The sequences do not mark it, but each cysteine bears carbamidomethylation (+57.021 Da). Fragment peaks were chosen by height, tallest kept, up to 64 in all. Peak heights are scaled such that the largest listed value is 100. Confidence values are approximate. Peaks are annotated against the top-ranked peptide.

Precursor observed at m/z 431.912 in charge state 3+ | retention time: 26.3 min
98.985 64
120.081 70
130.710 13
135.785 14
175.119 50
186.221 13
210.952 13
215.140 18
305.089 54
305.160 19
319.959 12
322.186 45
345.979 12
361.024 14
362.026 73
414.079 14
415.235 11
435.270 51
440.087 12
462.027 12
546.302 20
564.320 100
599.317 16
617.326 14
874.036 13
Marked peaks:
m/z 175.119: y1
m/z 322.186: y2
m/z 435.270: y3
m/z 564.320: y4
m/z 415.235: b4
m/z 617.326: b6
m/z 305.160: y2-NH3
m/z 546.302: y4-H2O
m/z 599.317: b6-H2O
m/z 215.140: internal-TL
m/z 120.081: immonium F
Best match: KSQATTLEIFR (prob. 99%)
PTMs: none
Molecular formula: C57H96N16O18
Calculated mass: 1292.7089 Da
Intensity explained: 55%
Protein's organism: Sordaria macrospora

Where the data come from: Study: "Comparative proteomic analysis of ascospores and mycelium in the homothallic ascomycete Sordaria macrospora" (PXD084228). Origin (species): Sordaria macrospora. Conditions of this sample: genotype: wild type; medium: SWG medium. The sample was digested using trypsin. Setup: Q Exactive HF, HCD.